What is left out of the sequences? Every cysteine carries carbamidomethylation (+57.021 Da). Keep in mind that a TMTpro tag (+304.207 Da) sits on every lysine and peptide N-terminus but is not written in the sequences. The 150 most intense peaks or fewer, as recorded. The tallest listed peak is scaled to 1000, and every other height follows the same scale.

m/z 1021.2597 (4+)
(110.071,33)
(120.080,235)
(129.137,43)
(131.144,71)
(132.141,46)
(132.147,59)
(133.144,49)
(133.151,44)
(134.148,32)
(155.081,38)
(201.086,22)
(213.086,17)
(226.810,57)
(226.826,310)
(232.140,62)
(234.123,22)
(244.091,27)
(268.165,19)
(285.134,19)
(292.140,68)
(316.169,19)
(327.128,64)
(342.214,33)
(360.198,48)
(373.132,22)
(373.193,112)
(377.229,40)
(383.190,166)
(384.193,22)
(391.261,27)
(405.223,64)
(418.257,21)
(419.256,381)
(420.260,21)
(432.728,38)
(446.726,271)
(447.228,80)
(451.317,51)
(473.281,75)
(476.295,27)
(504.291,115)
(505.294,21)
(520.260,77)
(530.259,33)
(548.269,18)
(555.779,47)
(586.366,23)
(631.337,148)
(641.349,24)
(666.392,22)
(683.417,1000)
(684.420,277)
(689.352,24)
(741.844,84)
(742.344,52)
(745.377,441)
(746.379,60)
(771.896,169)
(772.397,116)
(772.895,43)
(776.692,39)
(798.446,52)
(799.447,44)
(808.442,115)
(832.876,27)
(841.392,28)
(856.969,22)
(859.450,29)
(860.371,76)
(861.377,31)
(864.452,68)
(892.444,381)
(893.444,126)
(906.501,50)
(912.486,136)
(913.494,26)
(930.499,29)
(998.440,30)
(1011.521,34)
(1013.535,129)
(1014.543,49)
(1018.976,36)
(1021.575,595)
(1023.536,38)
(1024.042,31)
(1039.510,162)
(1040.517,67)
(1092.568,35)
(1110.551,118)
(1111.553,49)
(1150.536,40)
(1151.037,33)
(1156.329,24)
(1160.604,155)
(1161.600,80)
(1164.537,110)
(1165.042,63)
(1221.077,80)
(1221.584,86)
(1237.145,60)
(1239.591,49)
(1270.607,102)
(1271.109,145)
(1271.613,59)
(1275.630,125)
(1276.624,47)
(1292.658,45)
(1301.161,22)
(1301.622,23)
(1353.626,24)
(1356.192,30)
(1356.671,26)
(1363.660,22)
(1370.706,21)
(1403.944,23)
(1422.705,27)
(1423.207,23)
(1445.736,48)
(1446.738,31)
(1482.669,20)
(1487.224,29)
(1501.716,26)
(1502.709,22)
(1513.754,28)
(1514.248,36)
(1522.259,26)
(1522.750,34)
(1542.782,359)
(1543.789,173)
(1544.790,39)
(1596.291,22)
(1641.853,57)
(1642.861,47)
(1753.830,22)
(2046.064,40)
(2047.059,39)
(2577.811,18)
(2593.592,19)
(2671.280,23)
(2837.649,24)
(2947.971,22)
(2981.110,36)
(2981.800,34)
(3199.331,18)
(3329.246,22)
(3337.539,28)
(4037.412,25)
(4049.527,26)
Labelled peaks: y2 +GR 232.140, y3 +Q 360.198, y4 +L 473.281, y5 +L 586.366, y6 +P 683.417, y6²⁺ 342.214, y7 +D 798.446, y8 +N 912.486, y9 +T 1013.535, y10 +F 1160.604, y11 +D 1275.630, y13 +GL 1445.736, y14 +P 1542.782, y14²⁺ 771.896, y15 +V 1641.853, y19 2046.064, y19²⁺ 1023.536, y28²⁺ 1522.259, b1 +N 419.256, b3 +PD 631.337, b4 +N 745.377, b5 +F 892.444, b6 +F 1039.510, b7 +A 1110.551, b8 +E 1239.591, b9 +N 1353.626, b10 +E 1482.669, b15²⁺ 1018.976, b18²⁺ +PGH 1164.537, b18³⁺ 776.692, b19²⁺ +I 1221.077, b20²⁺ +V 1270.607, y6-NH3 666.392, y12-H2O 1370.706, y25-H2O²⁺ 1356.192, y25-NH3²⁺ 1356.671, a1 391.261, a5 864.452, a6 1011.521, internal PG 155.081, internal AE 201.086, internal PD 213.086, internal EN 244.091, internal PGL 268.165, internal FH 285.134, internal HPG 292.140, internal PDN 327.128, internal ENE 373.132, internal PGLD 383.190, internal PGHI 405.223, internal PGHIV 504.291, internal PGLDF 530.259, imm H 110.071, imm F 120.080, reporter 129.137, reporter 131.144, reporter 132.141, reporter 132.147, reporter 133.144, reporter 133.151, reporter 134.148, internal PGLD iso1 384.193, b1 iso1 420.260, internal PGHIV iso1 505.294, y6 iso1 684.420, b4 iso1 746.379, y14²⁺ iso1 772.397, y14²⁺ iso2 772.895, y7 iso1 799.447, b5 iso1 893.444, y8 iso1 913.494, y9 iso1 1014.543, y19²⁺ iso1 1024.042, b6 iso1 1040.517, b7 iso1 1111.553, y10 iso1 1161.600, b18²⁺ iso1 1165.042, b19²⁺ iso1 1221.584, b20²⁺ iso1 1271.109, b20²⁺ iso2 1271.613, y11 iso1 1276.624, y13 iso1 1446.738, y28²⁺ iso1 1522.750, y14 iso1 1543.789, y14 iso2 1544.790, y15 iso1 1642.861, y19 iso1 2047.059
Possible identities:
  NPDNFFAENEQAAFHPGHIVPGLDFTNDPLLQGR - 99%
Modifications: only the fixed ones; Theoretical neutral mass: 4081.0043 Da; Mass error: +1.3 ppm; Bonds covered: 24 of 33; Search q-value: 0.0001; Precursor neutral mass: 4081.010 Da; Order not shown by the fragments: P2-D3, Q11-H15, P16-H18, G22-L23, G33-R34

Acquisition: The protein sample was treated with trypsin for digestion. Note that the instrument was Orbitrap Fusion Lumos.